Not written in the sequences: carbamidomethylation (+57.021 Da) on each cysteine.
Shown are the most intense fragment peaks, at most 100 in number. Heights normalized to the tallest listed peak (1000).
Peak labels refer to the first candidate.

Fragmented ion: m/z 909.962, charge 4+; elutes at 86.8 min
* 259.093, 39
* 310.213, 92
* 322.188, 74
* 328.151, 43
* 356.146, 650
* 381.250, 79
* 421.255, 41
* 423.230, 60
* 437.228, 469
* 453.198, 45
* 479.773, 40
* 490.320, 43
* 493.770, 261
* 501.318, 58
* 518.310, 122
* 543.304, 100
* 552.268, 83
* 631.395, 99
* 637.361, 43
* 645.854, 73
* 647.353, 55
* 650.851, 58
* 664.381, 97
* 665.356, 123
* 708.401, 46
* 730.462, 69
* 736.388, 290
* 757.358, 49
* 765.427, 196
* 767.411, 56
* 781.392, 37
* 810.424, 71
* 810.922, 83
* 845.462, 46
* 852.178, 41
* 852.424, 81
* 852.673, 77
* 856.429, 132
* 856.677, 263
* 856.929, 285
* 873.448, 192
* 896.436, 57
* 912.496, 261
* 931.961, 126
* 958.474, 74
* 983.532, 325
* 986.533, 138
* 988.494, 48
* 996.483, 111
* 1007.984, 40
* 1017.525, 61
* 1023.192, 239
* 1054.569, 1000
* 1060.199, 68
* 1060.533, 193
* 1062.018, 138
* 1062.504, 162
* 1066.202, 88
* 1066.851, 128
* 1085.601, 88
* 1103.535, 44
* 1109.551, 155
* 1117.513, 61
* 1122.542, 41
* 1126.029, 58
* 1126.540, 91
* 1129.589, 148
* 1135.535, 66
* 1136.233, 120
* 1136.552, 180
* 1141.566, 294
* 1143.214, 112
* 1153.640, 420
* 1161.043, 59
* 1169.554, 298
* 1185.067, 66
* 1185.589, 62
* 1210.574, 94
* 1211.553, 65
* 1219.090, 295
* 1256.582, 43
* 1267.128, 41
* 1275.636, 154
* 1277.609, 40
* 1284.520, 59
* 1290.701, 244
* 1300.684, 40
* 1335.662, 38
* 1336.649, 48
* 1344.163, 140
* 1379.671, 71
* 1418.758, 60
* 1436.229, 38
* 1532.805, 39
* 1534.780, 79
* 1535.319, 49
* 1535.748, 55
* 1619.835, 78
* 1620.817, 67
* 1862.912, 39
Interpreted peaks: y4 at 501.318; y5 +Y at 664.381; y6 +T at 765.427; y7 +F at 912.496; y8 +A at 983.532; y9 +A at 1054.569; y10 +V at 1153.640; y11 +H at 1290.701; y11^2 at 645.854; y12 +Q at 1418.758; y13 +N at 1532.805; y14 +S at 1619.835; y14^2 at 810.424; y16 +NE at 1862.912; y16^2 at 931.961; y17^2 +E at 996.483; y18^2 +M at 1062.018; y19^2 +Q at 1126.029; y20^2 +S at 1169.554; y21^2 +V at 1219.090; y22^2 +I at 1275.636; y23^2 +H at 1344.163; y23^3 at 896.436; y24^2 +A at 1379.671; y25^2 +L at 1436.229; y27^3 +PV at 1023.192; y28^3 +E at 1066.202; y30^3 +PE at 1141.566; y30^4 at 856.429; y5-NH3 at 647.353; y19-NH3^2 at 1117.513; y20-NH3^2 at 1161.043; y21-NH3^2 at 1210.574; y22-NH3^2 at 1267.128; y23-NH3^2 at 1335.662; b4-H2O at 423.230; b5-H2O at 552.268; internal EE at 259.093; internal PVL at 310.213; internal LAH at 322.188; internal PEE at 356.146; internal PVLA at 381.250; internal VLAH at 421.255; internal PEEP at 453.198; internal PVLAH at 518.310; internal PVLAHI at 631.395; internal PEEPVL at 665.356; y14^2 iso1 at 810.922; y30^4 iso1 at 856.677; y30^4 iso2 at 856.929; y19^2 iso1 at 1126.540
Call: TIPEEPVLAHIVSQMENESNQHVAAFTYNVLR
Estimated confidence: very strong, 99%
Calculated mass: 3635.8042 Da; Bond coverage: 24 of 31; Peptide ends: one end was not made by the enzyme; Order not fixed by the main ion series: T1-I2, P3-E4, P6-V7, N17-E18, N29-R32

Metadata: Protein digestion was performed with trypsin. Which fragmentation method? HCD.